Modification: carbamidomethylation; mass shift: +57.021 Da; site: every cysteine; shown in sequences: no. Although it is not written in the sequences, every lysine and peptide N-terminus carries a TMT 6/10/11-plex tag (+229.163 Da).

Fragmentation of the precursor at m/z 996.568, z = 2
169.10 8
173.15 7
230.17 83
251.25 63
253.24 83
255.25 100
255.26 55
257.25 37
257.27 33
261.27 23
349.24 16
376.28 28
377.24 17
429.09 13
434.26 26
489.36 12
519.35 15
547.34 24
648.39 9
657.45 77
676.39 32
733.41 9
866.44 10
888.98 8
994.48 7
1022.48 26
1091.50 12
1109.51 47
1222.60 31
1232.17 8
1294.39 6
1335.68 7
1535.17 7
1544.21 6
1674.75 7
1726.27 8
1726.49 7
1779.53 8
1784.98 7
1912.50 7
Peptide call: FGLEGCESLIPALK
Estimated confidence: confident
Modified residues: only the fixed ones
Molecular formula: C85[13C]8H152N18[15N]2O25S
Matched intensity: 48%
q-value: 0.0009
Neutral mass: 1991.121 Da
Order taken from the database: C6-E7, P11-A12
Identified fragments: {"y1": 376.28, "y2": 489.36, "y4": 657.45, "b1": 377.24, "b2": 434.26, "b3": 547.34, "b4": 676.39, "b5": 733.41, "b7": 1022.48, "b8": 1109.51, "b9": 1222.60, "b10": 1335.68, "b8-H2O": 1091.50, "a1": 349.24, "a3": 519.35, "a4": 648.39, "a7": 994.48, "tag ion": 230.17}

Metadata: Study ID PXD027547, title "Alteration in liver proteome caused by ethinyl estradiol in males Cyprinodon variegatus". The sample comes from Cyprinodon variegatus. Experimental condition: run type: fraction series; material: liver; sex: male; TMT mix: 5 ethinyl estradiol 100 ng/L pools and 5 solvent control (DMSO) pools; time: 7 days exposure. Enzyme used for proteolysis: trypsin. Spectra from LTQ Orbitrap Elite.